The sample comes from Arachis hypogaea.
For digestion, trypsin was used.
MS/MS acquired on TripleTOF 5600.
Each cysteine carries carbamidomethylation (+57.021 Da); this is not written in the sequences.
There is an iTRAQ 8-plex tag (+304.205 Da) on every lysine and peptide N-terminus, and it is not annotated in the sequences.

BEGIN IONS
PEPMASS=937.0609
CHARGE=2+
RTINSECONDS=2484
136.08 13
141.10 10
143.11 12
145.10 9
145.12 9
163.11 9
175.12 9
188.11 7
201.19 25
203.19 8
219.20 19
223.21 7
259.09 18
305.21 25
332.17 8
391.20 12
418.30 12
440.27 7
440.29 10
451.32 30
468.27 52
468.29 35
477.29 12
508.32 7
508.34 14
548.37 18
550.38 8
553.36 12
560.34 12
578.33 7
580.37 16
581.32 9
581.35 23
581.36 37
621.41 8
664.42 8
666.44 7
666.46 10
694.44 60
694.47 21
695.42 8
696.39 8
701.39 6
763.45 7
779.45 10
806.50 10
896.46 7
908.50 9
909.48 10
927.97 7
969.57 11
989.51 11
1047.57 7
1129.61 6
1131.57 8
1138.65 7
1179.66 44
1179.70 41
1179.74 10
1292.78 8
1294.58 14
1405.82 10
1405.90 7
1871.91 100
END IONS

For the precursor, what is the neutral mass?
1872.107 Da, obtained as 2 × (m/z − 1.00728).

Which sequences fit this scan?
YLLPLYANLGK
Probability: 99%

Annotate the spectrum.
| m/z | ion |
|---|---|
| 305.21 | cleaved tag |
| 451.32 | y1 |
| 508.34 | y2 |
| 581.36 | b2 |
| 694.44 | b3 |
| 806.50 | y5 |
| 969.57 | y6 |
| 1179.70 | y8 |
| 1292.78 | y9 |

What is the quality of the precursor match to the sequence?
The theoretical value, m/z 937.0740, yields a relative error of -14.0 ppm.